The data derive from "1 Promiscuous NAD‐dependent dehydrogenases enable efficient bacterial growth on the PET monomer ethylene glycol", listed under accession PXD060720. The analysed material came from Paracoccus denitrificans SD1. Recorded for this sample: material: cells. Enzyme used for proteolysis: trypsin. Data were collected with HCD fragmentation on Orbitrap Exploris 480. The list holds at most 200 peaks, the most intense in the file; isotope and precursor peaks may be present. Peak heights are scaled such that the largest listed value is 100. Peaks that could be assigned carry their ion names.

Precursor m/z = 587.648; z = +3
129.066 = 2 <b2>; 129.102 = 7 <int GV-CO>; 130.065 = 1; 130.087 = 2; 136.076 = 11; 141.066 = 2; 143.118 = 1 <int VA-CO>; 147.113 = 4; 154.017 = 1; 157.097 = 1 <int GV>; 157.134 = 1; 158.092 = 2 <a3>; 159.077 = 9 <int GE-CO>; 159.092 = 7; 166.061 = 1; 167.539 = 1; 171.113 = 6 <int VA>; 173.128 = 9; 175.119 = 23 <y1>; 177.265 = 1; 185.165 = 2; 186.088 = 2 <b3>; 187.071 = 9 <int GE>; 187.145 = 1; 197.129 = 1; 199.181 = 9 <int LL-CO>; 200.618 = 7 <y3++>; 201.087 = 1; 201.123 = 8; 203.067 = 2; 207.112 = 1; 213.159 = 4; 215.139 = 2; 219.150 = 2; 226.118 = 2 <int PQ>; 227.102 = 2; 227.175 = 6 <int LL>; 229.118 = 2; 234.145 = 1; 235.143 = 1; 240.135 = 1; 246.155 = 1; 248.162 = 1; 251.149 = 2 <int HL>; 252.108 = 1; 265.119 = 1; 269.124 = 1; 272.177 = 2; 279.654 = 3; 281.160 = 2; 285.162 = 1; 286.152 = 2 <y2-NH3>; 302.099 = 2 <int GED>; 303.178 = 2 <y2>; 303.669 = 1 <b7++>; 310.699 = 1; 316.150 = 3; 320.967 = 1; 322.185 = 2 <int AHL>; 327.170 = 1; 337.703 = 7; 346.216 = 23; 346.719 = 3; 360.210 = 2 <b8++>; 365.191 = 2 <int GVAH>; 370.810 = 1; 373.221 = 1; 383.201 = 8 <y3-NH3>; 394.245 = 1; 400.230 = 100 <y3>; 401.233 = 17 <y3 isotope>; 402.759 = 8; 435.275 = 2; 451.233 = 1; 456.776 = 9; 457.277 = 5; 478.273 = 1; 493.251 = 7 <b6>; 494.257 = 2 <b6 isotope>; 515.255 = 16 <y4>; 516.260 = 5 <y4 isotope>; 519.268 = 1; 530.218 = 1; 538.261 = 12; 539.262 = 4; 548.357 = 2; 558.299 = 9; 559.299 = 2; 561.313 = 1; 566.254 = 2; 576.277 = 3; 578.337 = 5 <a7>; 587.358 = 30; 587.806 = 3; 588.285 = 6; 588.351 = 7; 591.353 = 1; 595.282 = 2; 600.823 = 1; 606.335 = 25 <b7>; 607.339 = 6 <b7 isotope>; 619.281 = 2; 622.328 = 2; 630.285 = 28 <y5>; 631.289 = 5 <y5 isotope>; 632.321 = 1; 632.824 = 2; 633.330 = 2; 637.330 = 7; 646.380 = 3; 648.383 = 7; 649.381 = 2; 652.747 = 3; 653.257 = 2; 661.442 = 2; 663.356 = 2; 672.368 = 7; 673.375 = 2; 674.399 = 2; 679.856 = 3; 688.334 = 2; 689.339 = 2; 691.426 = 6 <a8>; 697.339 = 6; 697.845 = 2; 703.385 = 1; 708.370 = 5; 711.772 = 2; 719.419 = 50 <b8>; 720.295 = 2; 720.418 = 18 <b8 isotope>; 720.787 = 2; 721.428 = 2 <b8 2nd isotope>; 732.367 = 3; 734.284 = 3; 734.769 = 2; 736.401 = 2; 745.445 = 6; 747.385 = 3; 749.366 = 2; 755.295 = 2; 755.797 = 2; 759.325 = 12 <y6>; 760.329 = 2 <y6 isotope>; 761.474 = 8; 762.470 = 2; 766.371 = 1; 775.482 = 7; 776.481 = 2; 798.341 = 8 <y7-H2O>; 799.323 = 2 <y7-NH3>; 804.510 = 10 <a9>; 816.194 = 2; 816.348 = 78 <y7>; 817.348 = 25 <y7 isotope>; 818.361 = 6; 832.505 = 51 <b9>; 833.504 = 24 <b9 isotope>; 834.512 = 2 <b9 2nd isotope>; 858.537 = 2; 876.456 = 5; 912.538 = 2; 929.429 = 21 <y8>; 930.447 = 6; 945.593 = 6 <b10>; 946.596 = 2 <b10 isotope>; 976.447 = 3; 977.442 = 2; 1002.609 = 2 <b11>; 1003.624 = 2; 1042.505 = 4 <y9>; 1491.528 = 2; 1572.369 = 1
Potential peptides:
1. AGGVAHLLLLGEDDPQR - 99%
Calculated monoisotopic mass: 1759.9217 Da | Bond coverage: 13 of 16 | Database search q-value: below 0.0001 | Species: Paracoccus denitrificans